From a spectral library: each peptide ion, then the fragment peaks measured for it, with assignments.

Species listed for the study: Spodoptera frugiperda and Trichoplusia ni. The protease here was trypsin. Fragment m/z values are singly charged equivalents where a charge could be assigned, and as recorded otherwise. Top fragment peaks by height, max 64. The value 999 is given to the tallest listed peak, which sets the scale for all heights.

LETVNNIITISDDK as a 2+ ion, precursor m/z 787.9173
BEGIN PEAKS
243.134 Th / 999 <b2>
215.139 Th / 919 <a2>
678.330 Th / 895 <y6>
464.199 Th / 883 <y4>
791.414 Th / 877 <y7>
326.171 Th / 573 <b3-H2O>
262.140 Th / 549 <y2>
173.129 Th / 513 <int TV-CO>
129.102 Th / 497 <y1-H2O>
1132.585 Th / 471 <y10>
147.113 Th / 463 <y1>
344.182 Th / 461 <b3>
577.283 Th / 340 <y5>
342.177 Th / 323 <int NNI>
120.081 Th / 292
229.093 Th / 284 <int NN>
130.086 Th / 259 <y1-NH3>
904.499 Th / 244 <y8>
1018.543 Th / 216 <y9>
187.108 Th / 213
201.123 Th / 205 <int TV>
377.167 Th / 188 <y3>
358.180 Th / 171
1332.702 Th / 155 <y12>
245.095 Th / 150
228.134 Th / 138 <int NI>
397.244 Th / 123
215.106 Th / 122
546.296 Th / 120
110.072 Th / 115
113.035 Th / 115
298.140 Th / 114 <int ISD-H2O>
213.087 Th / 111
1231.655 Th / 111 <y11>
1115.570 Th / 100
425.243 Th / 98 <b4-H2O>
446.186 Th / 97 <y4-H2O>
538.296 Th / 97
654.310 Th / 97 <b6-NH3>
733.410 Th / 96
316.150 Th / 93 <int ISD>
136.076 Th / 93
317.218 Th / 93
455.261 Th / 92 <int NNII>
228.099 Th / 89
620.334 Th / 86
471.265 Th / 85
197.128 Th / 83
183.113 Th / 82 <int TV-H2O>
429.207 Th / 82 <int TVNN>
769.396 Th / 82
214.119 Th / 81 <int VN>
187.144 Th / 81
155.118 Th / 79
246.181 Th / 78
525.269 Th / 78
133.043 Th / 77
300.155 Th / 77
1048.552 Th / 77
248.161 Th / 72
542.295 Th / 70
310.212 Th / 70
567.359 Th / 70
412.183 Th / 70
END PEAKS
Confidence in the match: 99%

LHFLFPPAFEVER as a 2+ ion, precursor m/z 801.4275
BEGIN PEAKS
251.150 Th / 999 <b2>
944.483 Th / 960 <y8>
398.219 Th / 828 <b3>
1351.700 Th / 538 <y11>
120.081 Th / 396 <F immonium>
110.072 Th / 381 <H immonium>
175.119 Th / 326 <y1>
1204.638 Th / 290 <y10>
1091.556 Th / 262 <y9>
129.102 Th / 216
234.124 Th / 209
166.062 Th / 204
136.076 Th / 193
147.113 Th / 180
1310.729 Th / 168
223.155 Th / 166 <a2>
1149.656 Th / 157
1129.649 Th / 144
242.150 Th / 131
380.207 Th / 130 <b3-H2O>
962.456 Th / 123
185.128 Th / 122
511.305 Th / 115 <b4>
1543.869 Th / 101
201.123 Th / 99
847.430 Th / 97 <y7>
131.118 Th / 96
245.077 Th / 81
183.149 Th / 79
403.230 Th / 77 <y3>
285.135 Th / 76 <int HF>
157.134 Th / 74
246.128 Th / 72
199.144 Th / 68
197.129 Th / 68
270.145 Th / 68
927.466 Th / 66 <y8-NH3>
185.092 Th / 66
545.286 Th / 65 <int HFLF>
185.165 Th / 64
215.139 Th / 63
157.097 Th / 62
928.501 Th / 62
1017.549 Th / 62
426.215 Th / 62
178.134 Th / 61
213.160 Th / 57
169.134 Th / 55
211.144 Th / 54
288.204 Th / 54
261.159 Th / 53 <int FL>
130.086 Th / 53
355.198 Th / 50
217.082 Th / 49
129.066 Th / 49
549.300 Th / 48
337.187 Th / 48
187.144 Th / 47
483.309 Th / 47 <a4>
158.092 Th / 47 <y1-NH3>
202.083 Th / 46
233.165 Th / 45 <int FL-CO>
314.169 Th / 37
470.765 Th / 30
END PEAKS
Confidence in the match: 99%

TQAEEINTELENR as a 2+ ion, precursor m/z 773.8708
BEGIN PEAKS
230.114 Th / 999 <b2>
1317.629 Th / 811 <y11>
119.082 Th / 608
875.421 Th / 531 <y7>
988.505 Th / 422 <y8>
1117.549 Th / 408 <y9>
848.400 Th / 366
1246.593 Th / 354 <y10>
369.141 Th / 326
301.151 Th / 326 <b3>
195.077 Th / 316
387.151 Th / 294
289.162 Th / 258 <y2>
217.082 Th / 242
175.119 Th / 211 <y1>
531.289 Th / 199 <y4>
761.378 Th / 171 <y6>
961.485 Th / 157
330.131 Th / 125 <int AEE>
289.096 Th / 120
201.087 Th / 120 <int AE>
189.087 Th / 119
212.103 Th / 118 <b2-H2O>
136.076 Th / 116
858.395 Th / 109 <y7-NH3>
660.332 Th / 97 <y5>
286.104 Th / 96
1228.575 Th / 95 <y10-H2O>
418.205 Th / 94 <y3>
1089.545 Th / 91
133.043 Th / 91
601.305 Th / 89
791.378 Th / 82
1300.607 Th / 80 <y11-NH3>
239.102 Th / 79
268.093 Th / 79
171.076 Th / 75
205.101 Th / 75
244.166 Th / 75
342.128 Th / 72
213.087 Th / 70 <b2-NH3>
202.119 Th / 70 <a2>
233.095 Th / 70
530.269 Th / 69
430.193 Th / 65 <b4>
425.165 Th / 63
129.102 Th / 62
143.082 Th / 58
1100.527 Th / 55 <y9-NH3>
283.140 Th / 54 <b3-H2O>
559.236 Th / 53 <b5>
324.116 Th / 53
147.113 Th / 52
173.092 Th / 51 <int AE-CO>
189.069 Th / 51
312.119 Th / 50 <int AEE-H2O>
1047.516 Th / 50
249.160 Th / 48
971.478 Th / 48 <y8-NH3>
348.122 Th / 44
351.129 Th / 43
115.087 Th / 43
200.103 Th / 43 <int QA>
241.082 Th / 43
END PEAKS
Confidence in the match: 99%

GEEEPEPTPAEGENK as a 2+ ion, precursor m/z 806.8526
BEGIN PEAKS
942.452 Th / 999 <y9>
744.352 Th / 988 <y7>
187.071 Th / 864 <b2>
1168.547 Th / 643 <y11>
227.103 Th / 428 <int EP>
199.108 Th / 414 <int PT>
159.076 Th / 353 <a2>
259.092 Th / 322 <int EE>
316.114 Th / 309 <b3>
241.082 Th / 230 <int EE-H2O>
447.220 Th / 201 <y4>
924.438 Th / 139 <y9-H2O>
141.066 Th / 130
576.264 Th / 126 <y5>
129.102 Th / 122 <y1-H2O>
261.156 Th / 118 <y2>
298.104 Th / 104 <b3-H2O>
845.400 Th / 98 <y8>
171.113 Th / 95 <int PT-CO>
484.204 Th / 94 <int PAEGE>
445.157 Th / 79 <b4>
298.140 Th / 79 <int PAE>
727.329 Th / 79 <y7-NH3>
1150.532 Th / 74 <y11-H2O>
388.219 Th / 71
147.113 Th / 63 <y1>
1053.485 Th / 61 <y10-H2O>
838.298 Th / 56
855.386 Th / 54
427.146 Th / 54 <b4-H2O>
726.340 Th / 53 <y7-H2O>
209.092 Th / 53 <int EP-H2O>
231.097 Th / 52 <int EE-CO>
110.072 Th / 50
425.203 Th / 49 <int PEPT>
338.135 Th / 45
647.301 Th / 44 <y6>
1071.492 Th / 44 <y10>
682.305 Th / 43
796.341 Th / 41
130.050 Th / 40
213.087 Th / 40
598.247 Th / 40 <int PAEGEN>
175.119 Th / 38
181.097 Th / 37 <int PT-H2O>
616.259 Th / 37
496.247 Th / 36
417.162 Th / 35 <a4>
169.097 Th / 35 <int PA>
226.119 Th / 35
558.249 Th / 34 <y5-H2O>
304.161 Th / 34
235.075 Th / 31
599.234 Th / 30
722.338 Th / 30
130.086 Th / 29 <y1-NH3>
284.124 Th / 29
908.396 Th / 29
407.194 Th / 28
413.168 Th / 27
542.208 Th / 27 <b5>
124.040 Th / 27
288.118 Th / 27 <a3>
575.772 Th / 26 <y11-H2O++>
END PEAKS
Confidence in the match: 99%

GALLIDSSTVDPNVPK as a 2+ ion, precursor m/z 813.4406
BEGIN PEAKS
242.150 Th / 999 <b3>
554.331 Th / 654 <y5>
244.166 Th / 469 <y2>
355.234 Th / 357 <b4>
311.172 Th / 272 <int PNV>
212.103 Th / 221 <int PN>
1158.562 Th / 201 <y11>
327.239 Th / 200 <a4>
197.129 Th / 188 <int VP>
129.102 Th / 184 <y1-H2O>
199.181 Th / 160 <int LL-CO>
120.081 Th / 146
147.113 Th / 139 <y1>
110.072 Th / 134
175.119 Th / 118
136.076 Th / 114
1271.647 Th / 113 <y12>
426.197 Th / 107 <int VDPN>
227.176 Th / 98 <int LL>
310.211 Th / 89
1043.536 Th / 89 <y10>
669.357 Th / 81 <y6>
226.155 Th / 80 <y2-H2O>
327.130 Th / 69 <int DPN>
171.113 Th / 68
130.087 Th / 61 <y1-NH3>
915.402 Th / 58
215.139 Th / 57
869.469 Th / 55 <y8>
706.349 Th / 54
956.507 Th / 53 <y9>
256.135 Th / 50
283.177 Th / 48
343.236 Th / 48 <y3>
181.097 Th / 45
201.123 Th / 44 <int TV>
244.094 Th / 43
199.108 Th / 40
158.093 Th / 39
398.206 Th / 38
357.178 Th / 38
187.144 Th / 38
214.154 Th / 36 <a3>
228.134 Th / 35
537.305 Th / 35 <y5-NH3>
232.141 Th / 34
967.504 Th / 34
294.183 Th / 33
713.347 Th / 32
342.203 Th / 32 <int LID>
185.165 Th / 31
223.108 Th / 31
155.082 Th / 31
525.266 Th / 31
768.427 Th / 31 <y7>
468.315 Th / 31 <b5>
423.296 Th / 30
316.151 Th / 29 <int IDS>
229.119 Th / 29 <int ID>
440.324 Th / 29 <a5>
213.087 Th / 29 <int DP>
771.352 Th / 29
249.123 Th / 28
187.071 Th / 28
END PEAKS
Confidence in the match: 99%

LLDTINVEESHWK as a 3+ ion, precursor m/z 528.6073
BEGIN PEAKS
177.102 Th / 999
199.181 Th / 861 <a2>
120.081 Th / 644
169.097 Th / 442
674.399 Th / 436
246.127 Th / 390
205.097 Th / 376
1028.479 Th / 359 <y8>
815.368 Th / 345 <y6>
110.072 Th / 320 <H immonium>
312.155 Th / 311 <int LDT-H2O>
217.082 Th / 275
851.425 Th / 270
147.113 Th / 255 <y1>
187.144 Th / 251
665.362 Th / 237
333.192 Th / 226 <y2>
914.436 Th / 212 <y7>
780.388 Th / 210
129.102 Th / 210 <y1-H2O>
268.166 Th / 202
673.396 Th / 190
189.087 Th / 189
557.285 Th / 172 <y4>
282.182 Th / 172
227.175 Th / 167 <b2>
844.503 Th / 165
248.161 Th / 161
130.086 Th / 160 <y1-NH3>
141.102 Th / 154
330.164 Th / 152 <int LDT>
686.326 Th / 149 <y5>
228.134 Th / 149
797.358 Th / 140 <y6-H2O>
461.276 Th / 134
183.149 Th / 127
186.124 Th / 125
229.118 Th / 125
211.144 Th / 118
773.468 Th / 112
470.251 Th / 111 <y3>
1011.455 Th / 102 <y8-NH3>
284.160 Th / 102
260.197 Th / 99
314.134 Th / 99
133.043 Th / 97
460.240 Th / 96
414.205 Th / 93
199.071 Th / 92
274.122 Th / 90
374.240 Th / 88
324.146 Th / 88
144.066 Th / 85
171.149 Th / 81
183.113 Th / 80
225.099 Th / 79
483.182 Th / 77 <int EESH>
465.172 Th / 74
354.141 Th / 73 <int ESH>
136.076 Th / 73
696.293 Th / 71
214.119 Th / 70
471.784 Th / 69
396.195 Th / 67
END PEAKS
Confidence in the match: 99%